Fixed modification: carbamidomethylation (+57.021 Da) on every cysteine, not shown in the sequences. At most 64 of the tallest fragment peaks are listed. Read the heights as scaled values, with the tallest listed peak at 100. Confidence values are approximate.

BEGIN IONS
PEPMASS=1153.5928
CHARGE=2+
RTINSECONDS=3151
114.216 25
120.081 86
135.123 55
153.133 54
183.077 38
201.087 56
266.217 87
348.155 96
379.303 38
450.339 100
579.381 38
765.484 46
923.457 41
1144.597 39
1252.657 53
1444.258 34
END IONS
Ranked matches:
- EAFLNTEDK(+6)GDSLDSVEALIK(+6), 90%
Modified residues: a heavy SILAC label on K9 and a heavy SILAC label on K21 | Elemental formula: C87[13C]12H160N24O38 | Calculated monoisotopic mass: 2305.1728 Da | Intensity explained: 83% | Cleavages seen: 8 of 20 | Taxon: Mus musculus
Annotated peaks:
ion	m/z
y1	153.133
y2	266.217
y3	379.303
y4	450.339
y5	579.381
y7	765.484
b2	201.087
b3	348.155
y1-H2O	135.123
b2-H2O	183.077
precursor-H2O++	1144.597
Imm-F	120.081

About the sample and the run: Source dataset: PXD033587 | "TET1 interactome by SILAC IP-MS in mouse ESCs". Material from Mus musculus was analysed. The sample: material: embryonic stem cells; silac mix: Tet1 FLAG IP (light) vs empty vector IP (heavy). Protease for the digest: trypsin. Which instrument and fragmentation? LTQ Orbitrap Velos and HCD.